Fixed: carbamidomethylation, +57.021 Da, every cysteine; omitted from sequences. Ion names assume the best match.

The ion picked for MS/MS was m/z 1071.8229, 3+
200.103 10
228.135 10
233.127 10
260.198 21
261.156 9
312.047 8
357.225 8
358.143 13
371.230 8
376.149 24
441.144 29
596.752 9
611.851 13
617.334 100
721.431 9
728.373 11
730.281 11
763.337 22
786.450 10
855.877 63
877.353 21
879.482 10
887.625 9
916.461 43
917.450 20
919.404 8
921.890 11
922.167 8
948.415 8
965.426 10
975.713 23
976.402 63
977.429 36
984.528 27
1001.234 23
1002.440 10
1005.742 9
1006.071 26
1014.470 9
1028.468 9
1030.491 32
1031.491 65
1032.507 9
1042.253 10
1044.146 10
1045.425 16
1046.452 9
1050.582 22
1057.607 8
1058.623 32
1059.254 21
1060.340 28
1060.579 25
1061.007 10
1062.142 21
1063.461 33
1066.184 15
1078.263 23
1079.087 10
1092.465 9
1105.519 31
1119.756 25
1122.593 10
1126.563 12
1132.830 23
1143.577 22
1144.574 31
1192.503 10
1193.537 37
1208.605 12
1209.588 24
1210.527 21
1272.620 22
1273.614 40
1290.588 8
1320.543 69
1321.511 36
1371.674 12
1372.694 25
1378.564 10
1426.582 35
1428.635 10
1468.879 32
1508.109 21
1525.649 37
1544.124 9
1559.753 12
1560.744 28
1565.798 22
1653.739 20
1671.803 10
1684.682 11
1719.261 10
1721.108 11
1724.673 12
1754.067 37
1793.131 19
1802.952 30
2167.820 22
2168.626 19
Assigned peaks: 260.198 = y2; 358.143 = PME internal; 371.230 = y3-H2O; 596.752 = b11-H2O++; 617.334 = y5; 728.373 = y6-NH3; 730.281 = b7; 763.337 = b14++; 855.877 = b16++; 877.353 = b8; 916.461 = y8; 1014.470 = y9-NH3; 1031.491 = y9; 1063.461 = b10; 1126.563 = y10-H2O; 1144.574 = y10; 1192.503 = b11-H2O; 1210.527 = b11; 1273.614 = y11; 1372.694 = y12; 1426.582 = b13; 1525.649 = b14; 1560.744 = y14; 1653.739 = b15
Peptide call: HGFESGDFVSFSEVQGMVELN[+0.9840]GNQPMEIK [high, 85%] / HGFESGDFVSFSEVQGMVELNGN[+0.9840]QPMEIK [very low, 5%]
Formula: C140H209N35O48S2 | Precursor error: +1.2 ppm | Cleavages seen: 15 of 28 | Source protein: Ubiquitin-like modifier-activating enzyme 1 (UBA1, P22314) | Protein's organism: Homo sapiens | Precursor neutral mass: 3212.447 Da | Residues whose order the peaks leave open: H1-D7, V9-S10, S12-E13, G22-Q24, P25-E27, I28-K29

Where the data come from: Sample origin: Homo sapiens. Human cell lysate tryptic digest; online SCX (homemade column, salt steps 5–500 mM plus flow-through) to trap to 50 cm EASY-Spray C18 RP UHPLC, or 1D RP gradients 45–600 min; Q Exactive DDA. Conditions of this sample: material: cell lysate tryptic digest; method: 1D RP UHPLC-MS/MS, 480 min gradient. Protease used: trypsin. Fragmentation method: HCD.